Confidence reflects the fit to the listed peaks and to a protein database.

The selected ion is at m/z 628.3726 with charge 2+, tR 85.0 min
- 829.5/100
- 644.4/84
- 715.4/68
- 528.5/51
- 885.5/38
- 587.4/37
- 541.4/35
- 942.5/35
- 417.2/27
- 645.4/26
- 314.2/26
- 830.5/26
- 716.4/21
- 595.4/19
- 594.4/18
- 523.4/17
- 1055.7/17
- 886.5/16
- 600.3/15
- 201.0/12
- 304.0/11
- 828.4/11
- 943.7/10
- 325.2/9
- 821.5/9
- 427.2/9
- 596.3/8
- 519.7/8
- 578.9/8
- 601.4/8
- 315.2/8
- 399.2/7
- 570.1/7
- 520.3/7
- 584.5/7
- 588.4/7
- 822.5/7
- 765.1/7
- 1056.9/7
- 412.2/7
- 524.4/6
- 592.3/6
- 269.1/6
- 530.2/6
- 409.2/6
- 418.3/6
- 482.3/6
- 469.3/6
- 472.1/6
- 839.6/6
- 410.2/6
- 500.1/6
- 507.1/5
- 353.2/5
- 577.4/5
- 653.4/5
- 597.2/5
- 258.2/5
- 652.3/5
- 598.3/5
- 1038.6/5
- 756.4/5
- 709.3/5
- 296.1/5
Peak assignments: {"y3": 417.2, "y4": 530.2, "y5": 587.4, "y6": 644.4, "y7": 715.4, "y8": 829.5, "y9": 942.5, "y10": 1055.7, "y10(2+)": 528.5, "b2": 201.0, "b3": 314.2, "b4": 427.2, "b5": 541.4, "b9": 839.6, "y10-NH3": 1038.6, "b3-H2O": 296.1, "b4-H2O": 409.2, "b5-H2O": 523.4, "b6-H2O": 594.4, "b6-NH3": 595.4, "b7-NH3": 652.3, "b8-NH3": 709.3, "b9-H2O": 821.5, "y3 iso1": 418.3, "y5 iso1": 588.4, "b6-NH3 iso1": 596.3, "y6 iso1": 645.4, "y7 iso1": 716.4, "y8 iso1": 830.5, "y9 iso1": 943.7}
Likeliest peptide: SILLNAGGILER, probability 0.99
Formula: C55H98N16O17
Mass error: +0.8 ppm
Share of listed intensity explained: 72%

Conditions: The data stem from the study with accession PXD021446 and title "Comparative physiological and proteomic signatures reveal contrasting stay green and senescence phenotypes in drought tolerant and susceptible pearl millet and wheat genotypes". Organisms in this study: Triticum aestivum and [Pennisetum] glaucum subsp. monodii. Conditions of this sample: extract: total protein, SDS-PAGE pre-fractionated, in-gel tryptic digest. The protein sample was treated with trypsin for digestion. These are CID spectra acquired on LTQ Orbitrap Elite. Low-resolution MS/MS; allow 0.5 m/z on fragment masses.